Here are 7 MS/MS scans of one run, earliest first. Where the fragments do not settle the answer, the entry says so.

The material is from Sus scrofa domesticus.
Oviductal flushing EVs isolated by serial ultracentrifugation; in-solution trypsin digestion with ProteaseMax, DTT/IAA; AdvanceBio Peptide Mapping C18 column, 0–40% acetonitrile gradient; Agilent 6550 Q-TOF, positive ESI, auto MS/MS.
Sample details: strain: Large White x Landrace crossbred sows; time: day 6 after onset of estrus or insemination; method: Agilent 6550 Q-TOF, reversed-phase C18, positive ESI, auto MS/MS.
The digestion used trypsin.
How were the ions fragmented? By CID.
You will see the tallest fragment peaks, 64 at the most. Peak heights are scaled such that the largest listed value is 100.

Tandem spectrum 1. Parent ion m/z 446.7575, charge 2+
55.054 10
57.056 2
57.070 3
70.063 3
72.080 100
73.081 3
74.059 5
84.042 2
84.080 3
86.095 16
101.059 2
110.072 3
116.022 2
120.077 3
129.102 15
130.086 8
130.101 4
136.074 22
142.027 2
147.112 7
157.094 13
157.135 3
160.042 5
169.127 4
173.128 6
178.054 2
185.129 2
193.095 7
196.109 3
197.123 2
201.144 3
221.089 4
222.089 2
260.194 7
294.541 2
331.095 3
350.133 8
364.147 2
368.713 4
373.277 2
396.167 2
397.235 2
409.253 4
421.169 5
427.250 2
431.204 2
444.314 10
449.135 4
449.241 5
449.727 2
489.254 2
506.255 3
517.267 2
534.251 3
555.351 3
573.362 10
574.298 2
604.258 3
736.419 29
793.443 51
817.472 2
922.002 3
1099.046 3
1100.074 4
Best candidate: VGYEAILK
Est. probability: 99%
Lower-ranked matches: none close
Mods: none
Backbone bonds with an ion: 7 of 7
Specificity: one end was not made by the enzyme
Peaks accounted for: 72.080: immonium V, 84.080: immonium K-NH3, 86.095: immonium L/I, 129.102: a2, 130.086: y1-NH3, 136.074: immonium Y, 147.112: y1, 157.094: b2, 185.129: internal AI, 193.095: internal GY-CO, 221.089: internal GY, 260.194: y2, 350.133: internal GYE, 364.147: internal YEA, 368.713: y6++, 373.277: y3, 421.169: internal GYEA, 427.250: internal EAIL, 444.314: y4, 555.351: y5-H2O, 573.362: y5, 736.419: y6, 793.443: y7

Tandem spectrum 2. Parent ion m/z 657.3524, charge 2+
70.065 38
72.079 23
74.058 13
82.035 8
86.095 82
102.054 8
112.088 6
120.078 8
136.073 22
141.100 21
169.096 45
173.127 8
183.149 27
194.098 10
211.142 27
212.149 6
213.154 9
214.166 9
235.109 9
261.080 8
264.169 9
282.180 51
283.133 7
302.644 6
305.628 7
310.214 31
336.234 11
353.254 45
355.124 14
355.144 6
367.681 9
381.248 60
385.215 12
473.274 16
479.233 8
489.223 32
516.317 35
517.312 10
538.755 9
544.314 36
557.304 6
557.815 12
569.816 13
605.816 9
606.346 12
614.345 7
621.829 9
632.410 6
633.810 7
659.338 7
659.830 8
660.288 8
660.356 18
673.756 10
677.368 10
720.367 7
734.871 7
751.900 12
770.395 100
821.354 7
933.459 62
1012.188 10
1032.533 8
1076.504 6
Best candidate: APLVYPLAPC(cam)GR
Est. probability: 99%
Lower-ranked matches: none close
Mods: carbamidomethylation on C10
Backbone bonds with an ion: 6 of 11
Specificity: one end was not made by the enzyme
Peaks accounted for: 70.065: immonium P, 72.079: immonium V, 86.095: immonium L/I, 136.073: immonium Y, 141.100: a2, 169.096: b2, 183.149: internal PL-CO, 211.142: internal PL, 264.169: b3-H2O, 282.180: b3, 310.214: internal PLV, 353.254: a4, 381.248: b4, 473.274: internal PLVY, 489.223: y4, 516.317: a5, 544.314: b5, 621.829: y11++, 770.395: y7, 933.459: y8, 1032.533: y9

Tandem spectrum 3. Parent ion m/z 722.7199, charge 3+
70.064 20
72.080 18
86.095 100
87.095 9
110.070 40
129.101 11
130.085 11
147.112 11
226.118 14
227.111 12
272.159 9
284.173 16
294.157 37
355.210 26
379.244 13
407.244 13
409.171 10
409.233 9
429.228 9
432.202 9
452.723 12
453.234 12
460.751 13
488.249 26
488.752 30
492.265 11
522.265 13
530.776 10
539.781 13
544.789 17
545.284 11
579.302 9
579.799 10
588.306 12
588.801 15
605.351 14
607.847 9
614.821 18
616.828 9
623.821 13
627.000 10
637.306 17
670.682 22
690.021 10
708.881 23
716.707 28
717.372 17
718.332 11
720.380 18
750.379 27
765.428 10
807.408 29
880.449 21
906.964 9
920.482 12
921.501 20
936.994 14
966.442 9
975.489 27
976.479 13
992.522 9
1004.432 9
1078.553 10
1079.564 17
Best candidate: VGHLDDLPGALSALSDLHAHK
Est. probability: 99%
Lower-ranked matches: none close
Mods: none
Backbone bonds with an ion: 18 of 20
Specificity: one end was not made by the enzyme
Peaks accounted for: 70.064: immonium P, 72.080: immonium V, 86.095: immonium L/I, 110.070: immonium H, 129.101: a2, 130.085: y1-NH3, 147.112: y1, 226.118: internal PGA, 272.159: internal ALS, 284.173: y2, 294.157: b3, 355.210: y3, 379.244: a4, 407.244: b4, 452.723: b9++, 460.751: y8++, 488.249: b10++, 488.752: b10++ 13C, 492.265: y4, 522.265: b5, 530.776: y10-H2O++, 539.781: y10++, 544.789: b11++, 579.302: b12-H2O++, 579.799: b12-H2O++ 13C, 588.306: b12++, 605.351: y5, 614.821: b13-H2O++, 623.821: b13++, 637.306: b6, 670.682: y19+++, 708.881: y14++, 716.707: precursor-H2O+++, 720.380: y6, 750.379: b7, 765.428: y15++, 807.408: y7, 880.449: y17++, 920.482: y8, 936.994: y18++, 975.489: b10, 1078.553: y10

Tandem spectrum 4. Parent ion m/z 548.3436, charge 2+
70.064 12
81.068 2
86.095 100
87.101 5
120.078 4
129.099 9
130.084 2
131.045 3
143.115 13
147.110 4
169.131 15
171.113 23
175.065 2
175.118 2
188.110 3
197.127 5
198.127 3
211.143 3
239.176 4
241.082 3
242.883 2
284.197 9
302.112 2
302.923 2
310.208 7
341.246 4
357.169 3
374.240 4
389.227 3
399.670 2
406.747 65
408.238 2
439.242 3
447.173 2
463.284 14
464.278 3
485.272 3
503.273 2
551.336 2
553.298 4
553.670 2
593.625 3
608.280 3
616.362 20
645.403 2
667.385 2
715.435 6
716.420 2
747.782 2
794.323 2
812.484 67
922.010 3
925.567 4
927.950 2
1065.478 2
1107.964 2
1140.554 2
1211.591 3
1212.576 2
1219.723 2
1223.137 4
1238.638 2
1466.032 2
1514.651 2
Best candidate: GLLPVLENLK
Est. probability: 99%
Lower-ranked matches: none close
Mods: none
Backbone bonds with an ion: 6 of 9
Specificity: one end was not made by the enzyme
Peaks accounted for: 70.064: immonium P, 86.095: immonium L/I, 130.084: y1-NH3, 169.131: internal PV-CO, 171.113: b2, 197.127: internal PV, 211.143: internal LP, 284.197: b3, 374.240: y3, 406.747: y7++, 463.284: y8++, 485.272: y4-H2O, 503.273: y4, 553.298: internal PVLEN, 616.362: y5, 715.435: y6, 812.484: y7, 925.567: y8

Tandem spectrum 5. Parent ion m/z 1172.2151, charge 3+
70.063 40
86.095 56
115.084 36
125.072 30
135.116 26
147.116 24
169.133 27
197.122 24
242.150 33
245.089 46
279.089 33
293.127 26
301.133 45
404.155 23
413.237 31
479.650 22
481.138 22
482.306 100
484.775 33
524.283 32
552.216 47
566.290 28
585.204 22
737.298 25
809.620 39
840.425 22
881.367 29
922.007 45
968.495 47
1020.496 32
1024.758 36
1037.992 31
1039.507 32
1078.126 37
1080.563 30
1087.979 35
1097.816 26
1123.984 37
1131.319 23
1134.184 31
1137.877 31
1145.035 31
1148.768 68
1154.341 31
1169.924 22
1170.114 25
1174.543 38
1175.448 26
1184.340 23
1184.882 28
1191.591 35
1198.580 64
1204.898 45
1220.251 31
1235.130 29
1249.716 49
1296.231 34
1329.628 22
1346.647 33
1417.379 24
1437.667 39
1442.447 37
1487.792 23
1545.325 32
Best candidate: DC(cam)LYFTDNGQIIFPESEYQIFSYSNPPLR with an M+1 precursor
Est. probability: 15%
Lower-ranked matches: DC(cam)LYFTDNGQIIFPESEYQ(deam)IFSYSNPPLR, probability 10%; DC(cam)LYFTDN(deam)GQIIFPESEYQIFSYSNPPLR, probability 5%; none of these, probability 70%
Peaks accounted for (best match): 70.063: immonium P, 86.095: immonium L/I, 482.306: y4, 552.216: b4, 1080.563: y9

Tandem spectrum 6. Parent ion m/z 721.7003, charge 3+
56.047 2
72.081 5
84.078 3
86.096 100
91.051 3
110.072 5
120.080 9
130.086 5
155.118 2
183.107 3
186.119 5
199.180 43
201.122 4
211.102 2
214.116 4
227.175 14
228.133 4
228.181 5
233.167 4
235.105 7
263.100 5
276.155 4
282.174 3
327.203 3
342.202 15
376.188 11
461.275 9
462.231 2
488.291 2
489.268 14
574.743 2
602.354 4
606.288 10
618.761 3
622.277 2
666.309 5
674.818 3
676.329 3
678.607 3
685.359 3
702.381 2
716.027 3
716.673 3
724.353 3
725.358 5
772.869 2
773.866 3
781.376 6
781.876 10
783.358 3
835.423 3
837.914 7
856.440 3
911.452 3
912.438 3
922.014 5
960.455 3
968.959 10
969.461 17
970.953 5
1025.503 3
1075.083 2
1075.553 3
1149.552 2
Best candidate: unidentified

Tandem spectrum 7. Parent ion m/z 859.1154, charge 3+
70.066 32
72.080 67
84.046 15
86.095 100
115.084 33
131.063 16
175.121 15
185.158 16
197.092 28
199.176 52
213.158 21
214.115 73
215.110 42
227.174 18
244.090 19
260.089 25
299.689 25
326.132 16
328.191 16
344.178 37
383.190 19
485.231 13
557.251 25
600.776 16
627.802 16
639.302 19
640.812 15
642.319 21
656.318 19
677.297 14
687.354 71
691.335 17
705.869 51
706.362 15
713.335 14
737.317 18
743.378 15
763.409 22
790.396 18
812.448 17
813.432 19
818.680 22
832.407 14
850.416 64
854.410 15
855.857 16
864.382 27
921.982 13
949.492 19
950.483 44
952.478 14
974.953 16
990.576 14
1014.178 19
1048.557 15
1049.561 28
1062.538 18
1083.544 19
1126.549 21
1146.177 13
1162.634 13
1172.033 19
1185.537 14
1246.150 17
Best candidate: VNVEETGGEAVGRLLVVYPWTQR with an M+3 precursor
Est. probability: 80%
Lower-ranked matches: none of these, probability 20%
Peaks accounted for: 70.066: immonium P, 72.080: immonium V, 86.095: immonium L/I, 175.121: y1, 197.092: b2-NH3, 214.115: b2, 244.090: internal GGE, 344.178: y5++, 640.812: b13-H2O++, 687.354: y5, 706.362: b14++, 812.448: b16++, 832.407: y6-H2O, 850.416: y6, 949.492: y7, 1048.557: y8, 1049.561: y8 13C